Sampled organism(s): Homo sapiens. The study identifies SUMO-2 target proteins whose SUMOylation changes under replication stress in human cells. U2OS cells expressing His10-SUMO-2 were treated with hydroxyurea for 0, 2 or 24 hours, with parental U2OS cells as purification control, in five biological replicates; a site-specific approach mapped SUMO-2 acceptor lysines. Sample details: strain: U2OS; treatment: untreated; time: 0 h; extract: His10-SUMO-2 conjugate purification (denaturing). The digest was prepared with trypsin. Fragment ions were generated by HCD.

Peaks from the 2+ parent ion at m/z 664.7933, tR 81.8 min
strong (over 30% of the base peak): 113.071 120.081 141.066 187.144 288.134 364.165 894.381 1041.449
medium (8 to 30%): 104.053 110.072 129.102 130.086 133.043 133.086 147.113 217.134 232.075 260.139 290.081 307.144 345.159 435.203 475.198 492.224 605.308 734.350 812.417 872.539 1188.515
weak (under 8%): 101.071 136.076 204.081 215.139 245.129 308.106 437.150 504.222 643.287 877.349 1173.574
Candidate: [Carbamyl]-PFFC[Carbamidomethyl]ELQGC[Carbamidomethyl]K (near certain, 99%)
Mods: carbamylation on the N-terminus, carbamidomethylation on C4 and carbamidomethylation on C9
Calculated monoisotopic mass: 1327.5689 Da
Explained intensity: 78%
Cleavages seen: 9 of 9
From protein: Zinc finger protein Rlf (RLF, Q13129)
Position in protein: 1126-1135
Organism: Homo sapiens
Annotated peaks: b1+ at 141.066, b2+ at 288.134, y7+ at 894.381, a1+ at 113.071, y8+ at 1041.449, y3+ at 364.165, Imm-F at 120.081, y1-H2O+ at 129.102, y1+ at 147.113, y6+ at 734.350, a2+ at 260.139, y1-NH3+ at 130.086, b3+ at 435.203, y5+ at 605.308, y4+ at 492.224, y9+ at 1188.515, y4-NH3+ at 475.198, Imm-C(cam) at 133.043, y2+ at 307.144, C[Carbamidomethyl]E internal at 290.081, y7-NH3+ at 877.349, FC[Carbamidomethyl]E internal at 437.150, Imm-Q at 101.071, FC[Carbamidomethyl] internal at 308.106